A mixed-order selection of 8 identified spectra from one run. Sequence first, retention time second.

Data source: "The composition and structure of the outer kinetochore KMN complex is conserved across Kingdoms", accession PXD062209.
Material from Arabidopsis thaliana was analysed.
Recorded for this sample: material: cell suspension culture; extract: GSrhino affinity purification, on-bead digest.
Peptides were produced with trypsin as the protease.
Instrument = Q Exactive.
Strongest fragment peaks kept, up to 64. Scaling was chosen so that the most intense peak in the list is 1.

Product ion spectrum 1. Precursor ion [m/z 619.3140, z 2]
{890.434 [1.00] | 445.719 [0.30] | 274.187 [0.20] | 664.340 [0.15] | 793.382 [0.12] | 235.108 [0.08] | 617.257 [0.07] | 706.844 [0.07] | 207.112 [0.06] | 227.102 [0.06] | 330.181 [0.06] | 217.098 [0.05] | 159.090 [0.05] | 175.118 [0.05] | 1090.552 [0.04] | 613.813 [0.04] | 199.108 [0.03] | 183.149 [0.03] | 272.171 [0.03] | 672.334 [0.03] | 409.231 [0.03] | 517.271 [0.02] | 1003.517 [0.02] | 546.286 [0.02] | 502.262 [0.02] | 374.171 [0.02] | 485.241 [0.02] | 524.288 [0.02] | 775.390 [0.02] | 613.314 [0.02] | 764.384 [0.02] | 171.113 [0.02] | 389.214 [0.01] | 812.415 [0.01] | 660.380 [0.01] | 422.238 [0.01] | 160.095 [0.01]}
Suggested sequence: FSIPEFQDVR
How sure: firm, 99%
Fragment assignments:
{890.434 [1.00] (y7) | 445.719 [0.30] (y7^2) | 274.187 [0.20] (y2) | 664.340 [0.15] (y5) | 793.382 [0.12] (y6) | 235.108 [0.08] (b2) | 617.257 [0.07] (internal PEFQD) | 706.844 [0.07] (?) | 207.112 [0.06] (a2) | 227.102 [0.06] (internal PE) | 330.181 [0.06] (b3-H2O) | 217.098 [0.05] (b2-H2O) | 159.090 [0.05] (?) | 175.118 [0.05] (y1) | 1090.552 [0.04] (y9) | 613.813 [0.04] (?) | 199.108 [0.03] (internal PE-CO) | 183.149 [0.03] (?) | 272.171 [0.03] (?) | 672.334 [0.03] (?) | 409.231 [0.03] (?) | 517.271 [0.02] (y4) | 1003.517 [0.02] (y8) | 546.286 [0.02] (?) | 502.262 [0.02] (y8^2) | 374.171 [0.02] (internal PEF) | 485.241 [0.02] (?) | 524.288 [0.02] (?) | 775.390 [0.02] (?) | 613.314 [0.02] (?) | 764.384 [0.02] (?) | 171.113 [0.02] (?) | 389.214 [0.01] (y3) | 812.415 [0.01] (?) | 660.380 [0.01] (?) | 422.238 [0.01] (?) | 160.095 [0.01] (?)}
Elution time: 41.4 minutes

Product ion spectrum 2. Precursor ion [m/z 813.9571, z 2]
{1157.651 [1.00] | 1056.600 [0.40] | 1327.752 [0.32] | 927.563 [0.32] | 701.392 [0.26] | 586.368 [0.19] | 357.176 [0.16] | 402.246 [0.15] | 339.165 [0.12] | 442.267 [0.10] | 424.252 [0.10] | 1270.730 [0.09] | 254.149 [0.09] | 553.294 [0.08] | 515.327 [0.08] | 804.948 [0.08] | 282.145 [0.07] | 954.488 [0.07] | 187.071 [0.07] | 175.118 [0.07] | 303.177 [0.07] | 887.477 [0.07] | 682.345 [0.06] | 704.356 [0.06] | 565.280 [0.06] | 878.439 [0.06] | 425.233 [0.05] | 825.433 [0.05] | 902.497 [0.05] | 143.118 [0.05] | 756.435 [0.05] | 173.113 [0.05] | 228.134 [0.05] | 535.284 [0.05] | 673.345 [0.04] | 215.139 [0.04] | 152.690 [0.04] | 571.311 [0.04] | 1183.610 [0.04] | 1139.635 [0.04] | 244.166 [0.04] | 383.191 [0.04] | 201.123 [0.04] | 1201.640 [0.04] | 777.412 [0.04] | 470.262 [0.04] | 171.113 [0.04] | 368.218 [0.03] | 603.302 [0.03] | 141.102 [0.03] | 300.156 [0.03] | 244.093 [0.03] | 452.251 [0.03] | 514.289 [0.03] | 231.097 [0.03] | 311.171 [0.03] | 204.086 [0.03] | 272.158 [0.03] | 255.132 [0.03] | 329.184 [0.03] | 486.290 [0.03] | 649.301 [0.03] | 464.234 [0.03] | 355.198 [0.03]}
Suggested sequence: EGIGITEILDAIVQR
How sure: firm, 99%
Fragment assignments:
{1157.651 [1.00] (y10) | 1056.600 [0.40] (y9) | 1327.752 [0.32] (y12) | 927.563 [0.32] (y8) | 701.392 [0.26] (y6) | 586.368 [0.19] (y5) | 357.176 [0.16] (b4) | 402.246 [0.15] (y3) | 339.165 [0.12] (b4-H2O) | 442.267 [0.10] (a5) | 424.252 [0.10] (?) | 1270.730 [0.09] (y11) | 254.149 [0.09] (?) | 553.294 [0.08] (b6-H2O) | 515.327 [0.08] (y4) | 804.948 [0.08] (p-H2O^2) | 282.145 [0.07] (b3-H2O) | 954.488 [0.07] (?) | 187.071 [0.07] (b2) | 175.118 [0.07] (y1) | 303.177 [0.07] (y2) | 887.477 [0.07] (?) | 682.345 [0.06] (b7-H2O) | 704.356 [0.06] (?) | 565.280 [0.06] (?) | 878.439 [0.06] (?) | 425.233 [0.05] (?) | 825.433 [0.05] (?) | 902.497 [0.05] (?) | 143.118 [0.05] (internal GI-CO) | 756.435 [0.05] (?) | 173.113 [0.05] (?) | 228.134 [0.05] (internal VQ) | 535.284 [0.05] (?) | 673.345 [0.04] (?) | 215.139 [0.04] (internal IT) | 152.690 [0.04] (?) | 571.311 [0.04] (b6) | 1183.610 [0.04] (?) | 1139.635 [0.04] (y10-H2O) | 244.166 [0.04] (?) | 383.191 [0.04] (?) | 201.123 [0.04] (?) | 1201.640 [0.04] (?) | 777.412 [0.04] (?) | 470.262 [0.04] (b5) | 171.113 [0.04] (internal GI) | 368.218 [0.03] (?) | 603.302 [0.03] (?) | 141.102 [0.03] (?) | 300.156 [0.03] (b3) | 244.093 [0.03] (?) | 452.251 [0.03] (b5-H2O) | 514.289 [0.03] (?) | 231.097 [0.03] (internal TE) | 311.171 [0.03] (?) | 204.086 [0.03] (?) | 272.158 [0.03] (a3) | 255.132 [0.03] (?) | 329.184 [0.03] (a4) | 486.290 [0.03] (?) | 649.301 [0.03] (?) | 464.234 [0.03] (?) | 355.198 [0.03] (?)}
Elution time: 49.2 minutes

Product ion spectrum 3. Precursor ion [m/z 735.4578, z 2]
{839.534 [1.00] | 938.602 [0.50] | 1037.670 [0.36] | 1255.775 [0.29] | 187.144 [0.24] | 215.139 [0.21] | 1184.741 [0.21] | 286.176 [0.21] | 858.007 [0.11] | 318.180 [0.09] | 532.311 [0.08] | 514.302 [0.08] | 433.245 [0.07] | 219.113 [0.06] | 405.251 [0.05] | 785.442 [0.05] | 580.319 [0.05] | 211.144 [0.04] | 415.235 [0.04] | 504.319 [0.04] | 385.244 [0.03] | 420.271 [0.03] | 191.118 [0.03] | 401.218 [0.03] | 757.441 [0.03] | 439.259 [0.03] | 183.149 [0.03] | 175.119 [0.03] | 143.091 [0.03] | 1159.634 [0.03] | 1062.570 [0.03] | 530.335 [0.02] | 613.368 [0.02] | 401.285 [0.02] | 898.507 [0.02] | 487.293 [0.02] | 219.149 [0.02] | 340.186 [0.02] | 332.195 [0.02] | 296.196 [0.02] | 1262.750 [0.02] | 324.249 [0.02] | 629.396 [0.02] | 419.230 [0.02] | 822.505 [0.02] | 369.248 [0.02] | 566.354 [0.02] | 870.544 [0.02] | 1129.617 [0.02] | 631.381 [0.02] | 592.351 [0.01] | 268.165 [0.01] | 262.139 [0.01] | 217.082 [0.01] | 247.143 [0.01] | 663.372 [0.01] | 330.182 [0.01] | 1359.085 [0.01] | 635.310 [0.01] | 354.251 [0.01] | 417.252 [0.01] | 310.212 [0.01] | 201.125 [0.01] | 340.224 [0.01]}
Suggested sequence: TLAFVVPLVEILR
How sure: firm, 99%
Fragment assignments:
{839.534 [1.00] (y7) | 938.602 [0.50] (y8) | 1037.670 [0.36] (y9) | 1255.775 [0.29] (y11) | 187.144 [0.24] (a2) | 215.139 [0.21] (b2) | 1184.741 [0.21] (y10) | 286.176 [0.21] (b3) | 858.007 [0.11] (?) | 318.180 [0.09] (internal AFV) | 532.311 [0.08] (b5) | 514.302 [0.08] (b5-H2O) | 433.245 [0.07] (b4) | 219.113 [0.06] (internal AF) | 405.251 [0.05] (a4) | 785.442 [0.05] (?) | 580.319 [0.05] (?) | 211.144 [0.04] (internal PL) | 415.235 [0.04] (b4-H2O) | 504.319 [0.04] (a5) | 385.244 [0.03] (?) | 420.271 [0.03] (y7^2) | 191.118 [0.03] (internal AF-CO) | 401.218 [0.03] (?) | 757.441 [0.03] (?) | 439.259 [0.03] (?) | 183.149 [0.03] (internal PL-CO) | 175.119 [0.03] (y1) | 143.091 [0.03] (?) | 1159.634 [0.03] (?) | 1062.570 [0.03] (?) | 530.335 [0.02] (y4) | 613.368 [0.02] (b6-H2O) | 401.285 [0.02] (y3) | 898.507 [0.02] (?) | 487.293 [0.02] (?) | 219.149 [0.02] (internal FV-CO) | 340.186 [0.02] (?) | 332.195 [0.02] (internal LAF) | 296.196 [0.02] (internal VVP) | 1262.750 [0.02] (?) | 324.249 [0.02] (?) | 629.396 [0.02] (y5) | 419.230 [0.02] (?) | 822.505 [0.02] (y7-NH3) | 369.248 [0.02] (?) | 566.354 [0.02] (?) | 870.544 [0.02] (?) | 1129.617 [0.02] (?) | 631.381 [0.02] (b6) | 592.351 [0.01] (?) | 268.165 [0.01] (b3-H2O) | 262.139 [0.01] (?) | 217.082 [0.01] (?) | 247.143 [0.01] (internal FV) | 663.372 [0.01] (?) | 330.182 [0.01] (?) | 1359.085 [0.01] (?) | 635.310 [0.01] (?) | 354.251 [0.01] (?) | 417.252 [0.01] (internal AFVV) | 310.212 [0.01] (internal VPL) | 201.125 [0.01] (?) | 340.224 [0.01] (?)}
Elution time: 49.7 minutes

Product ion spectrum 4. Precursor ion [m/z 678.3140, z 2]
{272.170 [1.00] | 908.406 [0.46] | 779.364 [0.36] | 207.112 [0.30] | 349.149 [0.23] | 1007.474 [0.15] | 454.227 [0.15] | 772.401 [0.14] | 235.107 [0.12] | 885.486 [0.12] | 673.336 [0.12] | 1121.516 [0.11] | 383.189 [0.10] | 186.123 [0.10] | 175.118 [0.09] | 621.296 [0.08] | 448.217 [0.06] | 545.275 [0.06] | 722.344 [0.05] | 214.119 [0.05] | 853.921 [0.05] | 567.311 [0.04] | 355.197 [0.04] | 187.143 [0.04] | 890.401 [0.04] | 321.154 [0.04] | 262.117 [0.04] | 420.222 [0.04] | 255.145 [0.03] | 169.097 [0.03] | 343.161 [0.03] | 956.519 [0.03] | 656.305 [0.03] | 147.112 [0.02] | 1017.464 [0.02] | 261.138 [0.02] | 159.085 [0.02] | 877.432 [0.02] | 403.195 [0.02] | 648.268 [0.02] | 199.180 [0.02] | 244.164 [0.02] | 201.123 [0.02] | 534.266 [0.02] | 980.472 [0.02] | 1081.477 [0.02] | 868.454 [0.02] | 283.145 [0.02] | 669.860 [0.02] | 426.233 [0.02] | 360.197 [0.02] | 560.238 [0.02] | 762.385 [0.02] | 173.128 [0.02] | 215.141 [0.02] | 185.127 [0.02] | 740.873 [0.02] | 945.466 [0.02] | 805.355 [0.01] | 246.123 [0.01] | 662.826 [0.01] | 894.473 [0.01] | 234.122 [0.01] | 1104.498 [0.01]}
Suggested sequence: SFNVEGTSFDPR
How sure: firm, 99%
Fragment assignments:
{272.170 [1.00] (y2) | 908.406 [0.46] (y8) | 779.364 [0.36] (y7) | 207.112 [0.30] (a2) | 349.149 [0.23] (b3) | 1007.474 [0.15] (y9) | 454.227 [0.15] (?) | 772.401 [0.14] (?) | 235.107 [0.12] (b2) | 885.486 [0.12] (?) | 673.336 [0.12] (?) | 1121.516 [0.11] (y10) | 383.189 [0.10] (?) | 186.123 [0.10] (internal NV-CO) | 175.118 [0.09] (y1) | 621.296 [0.08] (y5) | 448.217 [0.06] (b4) | 545.275 [0.06] (?) | 722.344 [0.05] (y6) | 214.119 [0.05] (internal NV) | 853.921 [0.05] (?) | 567.311 [0.04] (?) | 355.197 [0.04] (?) | 187.143 [0.04] (?) | 890.401 [0.04] (y8-H2O) | 321.154 [0.04] (a3) | 262.117 [0.04] (internal FN) | 420.222 [0.04] (a4) | 255.145 [0.03] (y2-NH3) | 169.097 [0.03] (?) | 343.161 [0.03] (internal NVE) | 956.519 [0.03] (?) | 656.305 [0.03] (?) | 147.112 [0.02] (?) | 1017.464 [0.02] (?) | 261.138 [0.02] (?) | 159.085 [0.02] (?) | 877.432 [0.02] (?) | 403.195 [0.02] (?) | 648.268 [0.02] (?) | 199.180 [0.02] (?) | 244.164 [0.02] (?) | 201.123 [0.02] (?) | 534.266 [0.02] (y4) | 980.472 [0.02] (?) | 1081.477 [0.02] (?) | 868.454 [0.02] (?) | 283.145 [0.02] (?) | 669.860 [0.02] (?) | 426.233 [0.02] (?) | 360.197 [0.02] (?) | 560.238 [0.02] (b5-NH3) | 762.385 [0.02] (?) | 173.128 [0.02] (?) | 215.141 [0.02] (?) | 185.127 [0.02] (?) | 740.873 [0.02] (?) | 945.466 [0.02] (?) | 805.355 [0.01] (?) | 246.123 [0.01] (?) | 662.826 [0.01] (?) | 894.473 [0.01] (?) | 234.122 [0.01] (internal FN-CO) | 1104.498 [0.01] (y10-NH3)}
Elution time: 34.3 minutes

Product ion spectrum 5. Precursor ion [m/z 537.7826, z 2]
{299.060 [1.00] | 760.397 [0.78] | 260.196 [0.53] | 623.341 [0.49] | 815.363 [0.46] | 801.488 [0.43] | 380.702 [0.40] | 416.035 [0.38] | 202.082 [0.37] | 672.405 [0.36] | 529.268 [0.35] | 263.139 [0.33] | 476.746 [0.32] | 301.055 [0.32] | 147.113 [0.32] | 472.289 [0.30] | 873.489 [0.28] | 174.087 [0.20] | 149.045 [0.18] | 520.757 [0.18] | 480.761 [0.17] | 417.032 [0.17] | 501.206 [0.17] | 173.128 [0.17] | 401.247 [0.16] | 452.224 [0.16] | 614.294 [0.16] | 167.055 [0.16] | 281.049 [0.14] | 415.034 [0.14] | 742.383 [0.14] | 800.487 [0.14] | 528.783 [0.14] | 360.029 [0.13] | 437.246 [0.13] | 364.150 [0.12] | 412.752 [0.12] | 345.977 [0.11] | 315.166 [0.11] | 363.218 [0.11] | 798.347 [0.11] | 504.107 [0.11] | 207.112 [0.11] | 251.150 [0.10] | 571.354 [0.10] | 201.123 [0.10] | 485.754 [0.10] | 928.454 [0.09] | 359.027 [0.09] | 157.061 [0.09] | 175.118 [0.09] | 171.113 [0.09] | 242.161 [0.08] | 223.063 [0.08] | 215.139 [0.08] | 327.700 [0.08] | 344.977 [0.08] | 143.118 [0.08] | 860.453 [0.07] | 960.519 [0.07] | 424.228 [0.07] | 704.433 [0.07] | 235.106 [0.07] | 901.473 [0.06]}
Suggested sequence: NSLHSFELK
How sure: firm, 99%
Fragment assignments:
{299.060 [1.00] (?) | 760.397 [0.78] (y6) | 260.196 [0.53] (y2) | 623.341 [0.49] (y5) | 815.363 [0.46] (b7) | 801.488 [0.43] (?) | 380.702 [0.40] (y6^2) | 416.035 [0.38] (?) | 202.082 [0.37] (b2) | 672.405 [0.36] (?) | 529.268 [0.35] (p-NH3^2) | 263.139 [0.33] (?) | 476.746 [0.32] (?) | 301.055 [0.32] (?) | 147.113 [0.32] (y1) | 472.289 [0.30] (?) | 873.489 [0.28] (y7) | 174.087 [0.20] (a2) | 149.045 [0.18] (?) | 520.757 [0.18] (?) | 480.761 [0.17] (y8^2) | 417.032 [0.17] (?) | 501.206 [0.17] (internal HSFE) | 173.128 [0.17] (internal SL-CO) | 401.247 [0.16] (?) | 452.224 [0.16] (b4) | 614.294 [0.16] (?) | 167.055 [0.16] (?) | 281.049 [0.14] (?) | 415.034 [0.14] (?) | 742.383 [0.14] (y6-H2O) | 800.487 [0.14] (?) | 528.783 [0.14] (p-H2O^2) | 360.029 [0.13] (?) | 437.246 [0.13] (y7^2) | 364.150 [0.12] (internal SFE) | 412.752 [0.12] (?) | 345.977 [0.11] (?) | 315.166 [0.11] (b3) | 363.218 [0.11] (?) | 798.347 [0.11] (b7-NH3) | 504.107 [0.11] (?) | 207.112 [0.11] (internal SF-CO) | 251.150 [0.10] (internal LH) | 571.354 [0.10] (?) | 201.123 [0.10] (internal SL) | 485.754 [0.10] (?) | 928.454 [0.09] (b8) | 359.027 [0.09] (?) | 157.061 [0.09] (?) | 175.118 [0.09] (?) | 171.113 [0.09] (?) | 242.161 [0.08] (?) | 223.063 [0.08] (?) | 215.139 [0.08] (?) | 327.700 [0.08] (?) | 344.977 [0.08] (?) | 143.118 [0.08] (?) | 860.453 [0.07] (?) | 960.519 [0.07] (y8) | 424.228 [0.07] (a4) | 704.433 [0.07] (?) | 235.106 [0.07] (internal SF) | 901.473 [0.06] (?)}
Elution time: 28.0 minutes

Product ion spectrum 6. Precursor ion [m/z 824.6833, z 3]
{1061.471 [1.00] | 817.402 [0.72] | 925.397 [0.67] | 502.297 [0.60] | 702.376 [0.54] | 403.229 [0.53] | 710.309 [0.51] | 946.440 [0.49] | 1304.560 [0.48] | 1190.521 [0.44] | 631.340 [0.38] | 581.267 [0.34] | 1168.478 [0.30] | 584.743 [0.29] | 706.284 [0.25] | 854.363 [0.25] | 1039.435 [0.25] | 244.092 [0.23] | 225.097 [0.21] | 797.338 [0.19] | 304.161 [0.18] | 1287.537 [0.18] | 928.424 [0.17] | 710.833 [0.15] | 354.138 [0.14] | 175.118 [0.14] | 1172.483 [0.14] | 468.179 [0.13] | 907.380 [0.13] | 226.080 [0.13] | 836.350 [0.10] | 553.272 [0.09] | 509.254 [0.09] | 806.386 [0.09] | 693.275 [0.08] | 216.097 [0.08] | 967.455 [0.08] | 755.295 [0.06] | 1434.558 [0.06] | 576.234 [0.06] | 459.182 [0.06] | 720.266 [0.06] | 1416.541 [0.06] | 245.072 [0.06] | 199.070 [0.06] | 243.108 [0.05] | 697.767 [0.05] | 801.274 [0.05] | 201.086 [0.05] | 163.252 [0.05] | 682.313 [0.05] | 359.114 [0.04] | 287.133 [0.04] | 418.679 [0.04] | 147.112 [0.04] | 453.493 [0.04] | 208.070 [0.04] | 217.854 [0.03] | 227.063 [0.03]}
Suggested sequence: SHENLESGANENEDEDAEVVER
How sure: firm, 99%
Fragment assignments:
{1061.471 [1.00] (y9) | 817.402 [0.72] (y7) | 925.397 [0.67] (b9) | 502.297 [0.60] (y4) | 702.376 [0.54] (y6) | 403.229 [0.53] (y3) | 710.309 [0.51] (b6) | 946.440 [0.49] (y8) | 1304.560 [0.48] (y11) | 1190.521 [0.44] (y10) | 631.340 [0.38] (y5) | 581.267 [0.34] (b5) | 1168.478 [0.30] (b11) | 584.743 [0.29] (b11^2) | 706.284 [0.25] (b13^2) | 854.363 [0.25] (b8) | 1039.435 [0.25] (b10) | 244.092 [0.23] (internal EN) | 225.097 [0.21] (b2) | 797.338 [0.19] (b7) | 304.161 [0.18] (y2) | 1287.537 [0.18] (y11-NH3) | 928.424 [0.17] (y8-H2O) | 710.833 [0.15] (?) | 354.138 [0.14] (b3) | 175.118 [0.14] (y1) | 1172.483 [0.14] (?) | 468.179 [0.13] (b4) | 907.380 [0.13] (b9-H2O) | 226.080 [0.13] (b4-NH3^2) | 836.350 [0.10] (b8-H2O) | 553.272 [0.09] (a5) | 509.254 [0.09] (?) | 806.386 [0.09] (?) | 693.275 [0.08] (b6-NH3) | 216.097 [0.08] (internal SGA) | 967.455 [0.08] (?) | 755.295 [0.06] (b14-NH3^2) | 1434.558 [0.06] (?) | 576.234 [0.06] (b11-NH3^2) | 459.182 [0.06] (?) | 720.266 [0.06] (?) | 1416.541 [0.06] (?) | 245.072 [0.06] (?) | 199.070 [0.06] (?) | 243.108 [0.05] (internal GAN) | 697.767 [0.05] (b13-NH3^2) | 801.274 [0.05] (?) | 201.086 [0.05] (internal AE) | 163.252 [0.05] (?) | 682.313 [0.05] (a6) | 359.114 [0.04] (?) | 287.133 [0.04] (y2-NH3) | 418.679 [0.04] (b8-H2O^2) | 147.112 [0.04] (?) | 453.493 [0.04] (?) | 208.070 [0.04] (?) | 217.854 [0.03] (?) | 227.063 [0.03] (?)}
Elution time: 23.6 minutes

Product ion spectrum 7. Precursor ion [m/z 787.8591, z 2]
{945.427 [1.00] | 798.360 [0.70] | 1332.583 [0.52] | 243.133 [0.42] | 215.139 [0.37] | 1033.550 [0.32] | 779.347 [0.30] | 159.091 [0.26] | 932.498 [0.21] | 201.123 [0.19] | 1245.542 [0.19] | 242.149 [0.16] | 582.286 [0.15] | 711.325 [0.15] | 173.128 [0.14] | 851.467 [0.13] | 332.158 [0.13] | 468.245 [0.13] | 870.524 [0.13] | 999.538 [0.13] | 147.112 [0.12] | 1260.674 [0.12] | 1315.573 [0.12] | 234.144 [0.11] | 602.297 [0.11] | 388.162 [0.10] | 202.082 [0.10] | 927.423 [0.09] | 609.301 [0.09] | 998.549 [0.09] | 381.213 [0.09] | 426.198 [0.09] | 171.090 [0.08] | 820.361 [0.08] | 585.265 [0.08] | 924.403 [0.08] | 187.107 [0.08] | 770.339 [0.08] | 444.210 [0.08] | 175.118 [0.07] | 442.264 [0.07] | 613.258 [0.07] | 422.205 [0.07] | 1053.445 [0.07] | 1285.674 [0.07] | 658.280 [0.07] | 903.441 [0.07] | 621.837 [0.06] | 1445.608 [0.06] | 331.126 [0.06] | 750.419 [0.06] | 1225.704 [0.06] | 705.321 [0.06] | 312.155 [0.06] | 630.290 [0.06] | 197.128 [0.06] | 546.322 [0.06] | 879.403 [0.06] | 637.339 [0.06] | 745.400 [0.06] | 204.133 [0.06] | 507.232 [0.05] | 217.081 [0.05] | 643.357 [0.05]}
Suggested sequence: LESNWFSENSFSK
How sure: firm, 99%
Fragment assignments:
{945.427 [1.00] (y8) | 798.360 [0.70] (y7) | 1332.583 [0.52] (y11) | 243.133 [0.42] (b2) | 215.139 [0.37] (a2) | 1033.550 [0.32] (?) | 779.347 [0.30] (p-NH3^2) | 159.091 [0.26] (Imm-W) | 932.498 [0.21] (?) | 201.123 [0.19] (?) | 1245.542 [0.19] (y10) | 242.149 [0.16] (?) | 582.286 [0.15] (y5) | 711.325 [0.15] (y6) | 173.128 [0.14] (?) | 851.467 [0.13] (?) | 332.158 [0.13] (?) | 468.245 [0.13] (y4) | 870.524 [0.13] (?) | 999.538 [0.13] (?) | 147.112 [0.12] (y1) | 1260.674 [0.12] (?) | 1315.573 [0.12] (?) | 234.144 [0.11] (y2) | 602.297 [0.11] (?) | 388.162 [0.10] (internal SNW) | 202.082 [0.10] (internal SN) | 927.423 [0.09] (y8-H2O) | 609.301 [0.09] (?) | 998.549 [0.09] (?) | 381.213 [0.09] (y3) | 426.198 [0.09] (b4-H2O) | 171.090 [0.08] (?) | 820.361 [0.08] (?) | 585.265 [0.08] (?) | 924.403 [0.08] (?) | 187.107 [0.08] (?) | 770.339 [0.08] (?) | 444.210 [0.08] (b4) | 175.118 [0.07] (?) | 442.264 [0.07] (?) | 613.258 [0.07] (b5-NH3) | 422.205 [0.07] (?) | 1053.445 [0.07] (?) | 1285.674 [0.07] (?) | 658.280 [0.07] (y11-NH3^2) | 903.441 [0.07] (?) | 621.837 [0.06] (?) | 1445.608 [0.06] (?) | 331.126 [0.06] (internal ESN) | 750.419 [0.06] (?) | 1225.704 [0.06] (?) | 705.321 [0.06] (?) | 312.155 [0.06] (b3-H2O) | 630.290 [0.06] (b5) | 197.128 [0.06] (?) | 546.322 [0.06] (?) | 879.403 [0.06] (?) | 637.339 [0.06] (?) | 745.400 [0.06] (?) | 204.133 [0.06] (?) | 507.232 [0.05] (?) | 217.081 [0.05] (internal ES) | 643.357 [0.05] (?)}
Elution time: 38.9 minutes

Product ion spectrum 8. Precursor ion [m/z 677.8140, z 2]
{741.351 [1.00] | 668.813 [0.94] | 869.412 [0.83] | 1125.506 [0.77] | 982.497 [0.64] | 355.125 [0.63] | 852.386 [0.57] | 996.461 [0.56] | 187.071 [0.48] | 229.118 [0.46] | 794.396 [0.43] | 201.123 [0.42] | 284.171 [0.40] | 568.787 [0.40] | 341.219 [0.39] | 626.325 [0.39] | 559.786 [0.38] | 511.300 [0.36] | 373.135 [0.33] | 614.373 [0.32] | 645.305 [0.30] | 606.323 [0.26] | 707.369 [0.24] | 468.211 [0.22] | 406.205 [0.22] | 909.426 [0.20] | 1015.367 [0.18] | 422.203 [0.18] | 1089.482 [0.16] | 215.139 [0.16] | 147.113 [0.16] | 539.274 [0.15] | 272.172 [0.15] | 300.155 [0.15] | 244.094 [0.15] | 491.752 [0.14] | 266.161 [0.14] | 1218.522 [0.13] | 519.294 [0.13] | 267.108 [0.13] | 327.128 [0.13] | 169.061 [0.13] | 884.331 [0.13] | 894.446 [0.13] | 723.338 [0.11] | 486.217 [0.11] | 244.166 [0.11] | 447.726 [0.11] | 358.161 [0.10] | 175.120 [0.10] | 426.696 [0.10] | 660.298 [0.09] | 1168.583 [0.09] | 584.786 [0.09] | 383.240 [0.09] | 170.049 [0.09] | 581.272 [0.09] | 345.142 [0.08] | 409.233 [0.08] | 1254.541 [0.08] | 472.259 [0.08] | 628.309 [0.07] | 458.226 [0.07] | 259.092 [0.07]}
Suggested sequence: EGGELQDDGAVHK
How sure: firm, 99%
Fragment assignments:
{741.351 [1.00] (y7) | 668.813 [0.94] (p-H2O^2) | 869.412 [0.83] (y8) | 1125.506 [0.77] (?) | 982.497 [0.64] (y9) | 355.125 [0.63] (b4-H2O) | 852.386 [0.57] (y8-NH3) | 996.461 [0.56] (?) | 187.071 [0.48] (b2) | 229.118 [0.46] (?) | 794.396 [0.43] (?) | 201.123 [0.42] (?) | 284.171 [0.40] (y2) | 568.787 [0.40] (?) | 341.219 [0.39] (?) | 626.325 [0.39] (y6) | 559.786 [0.38] (?) | 511.300 [0.36] (y5) | 373.135 [0.33] (b4) | 614.373 [0.32] (?) | 645.305 [0.30] (?) | 606.323 [0.26] (?) | 707.369 [0.24] (?) | 468.211 [0.22] (b5-H2O) | 406.205 [0.22] (?) | 909.426 [0.20] (?) | 1015.367 [0.18] (?) | 422.203 [0.18] (?) | 1089.482 [0.16] (?) | 215.139 [0.16] (?) | 147.113 [0.16] (y1) | 539.274 [0.15] (?) | 272.172 [0.15] (?) | 300.155 [0.15] (internal GEL) | 244.094 [0.15] (b3) | 491.752 [0.14] (y9^2) | 266.161 [0.14] (y2-H2O) | 1218.522 [0.13] (?) | 519.294 [0.13] (?) | 267.108 [0.13] (?) | 327.128 [0.13] (?) | 169.061 [0.13] (b2-H2O) | 884.331 [0.13] (b9-NH3) | 894.446 [0.13] (?) | 723.338 [0.11] (y7-H2O) | 486.217 [0.11] (b5) | 244.166 [0.11] (?) | 447.726 [0.11] (?) | 358.161 [0.10] (?) | 175.120 [0.10] (?) | 426.696 [0.10] (y8-NH3^2) | 660.298 [0.09] (?) | 1168.583 [0.09] (?) | 584.786 [0.09] (y11^2) | 383.240 [0.09] (y3) | 170.049 [0.09] (?) | 581.272 [0.09] (?) | 345.142 [0.08] (a4) | 409.233 [0.08] (?) | 1254.541 [0.08] (?) | 472.259 [0.08] (?) | 628.309 [0.07] (?) | 458.226 [0.07] (a5) | 259.092 [0.07] (?)}
Elution time: 14.2 minutes